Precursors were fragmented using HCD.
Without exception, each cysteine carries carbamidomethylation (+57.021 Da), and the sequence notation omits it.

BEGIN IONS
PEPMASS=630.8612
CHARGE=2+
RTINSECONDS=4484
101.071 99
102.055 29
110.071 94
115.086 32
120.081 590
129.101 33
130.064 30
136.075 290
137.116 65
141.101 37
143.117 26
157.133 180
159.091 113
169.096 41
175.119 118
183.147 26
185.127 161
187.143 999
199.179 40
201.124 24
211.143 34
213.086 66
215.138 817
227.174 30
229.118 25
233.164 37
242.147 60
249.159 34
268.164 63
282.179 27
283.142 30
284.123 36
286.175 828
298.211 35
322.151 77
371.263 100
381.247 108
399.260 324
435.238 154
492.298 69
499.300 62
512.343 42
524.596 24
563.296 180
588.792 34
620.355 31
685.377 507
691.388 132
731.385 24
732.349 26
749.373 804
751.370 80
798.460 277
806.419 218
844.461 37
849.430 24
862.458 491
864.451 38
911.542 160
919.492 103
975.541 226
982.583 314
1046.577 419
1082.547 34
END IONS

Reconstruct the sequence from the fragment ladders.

The precursor's neutral mass is 1259.708 Da, given m/z 630.8612 and charge 2+.

y-ion ladder, read starting at the C-terminus, from H2O plus a proton (19.018):
y1 175.119: +156.101 = R
y2 322.151: +147.032 = M(+15.99)
y3 435.238: +113.087 = L/I
y4 563.296: +128.058 = Q
y5 749.373: +186.077 = W
y6 862.458: +113.085 = L/I
y7 975.541: +113.083 = L/I
y8 1046.577: +71.036 = A
From the last y ion to the intact peptide (MH+): 214.14 = a mass that would fit L/I + T

The b series is read from the N-terminus and starts from a proton (1.007):
b2 215.138: +214.131 = a mass that would fit L/I + T
b3 286.175: +71.037 = A
b4 399.260: +113.085 = L/I
b5 512.343: +113.083 = L/I

Reading, N- to C-terminus: <214.131>ALLWQLM[+15.9949]R (unresolved stretches are given as masses). L stands for leucine or isoleucine, which have the same mass.

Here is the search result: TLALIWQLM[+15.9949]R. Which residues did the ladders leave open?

- TL: calculated 214.132, observed 214.131
The peptide's calculated mass is 1259.706 Da.

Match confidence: high, 99%
Interpreted peaks: 101.071 is imm Q, 157.133 is LA-CO internal, 159.091 is imm W, 175.119 is y1, 185.127 is LA internal, 187.143 is a2, 199.179 is LI-CO internal, 215.138 is b2, 227.174 is LI internal, 242.147 is QL internal, 268.164 is b3-H2O, 286.175 is b3, 298.211 is LAL internal, 322.151 is y2, 371.263 is a4, 381.247 is b4-H2O, 399.260 is b4, 435.238 is y3, 499.300 is y4-CH4SO, 512.343 is b5, 563.296 is y4, 685.377 is y5-CH4SO, 732.349 is y5-NH3, 749.373 is y5, 798.460 is y6-CH4SO, 862.458 is y6, 911.542 is y7-CH4SO, 975.541 is y7, 982.583 is y8-CH4SO, 1046.577 is y8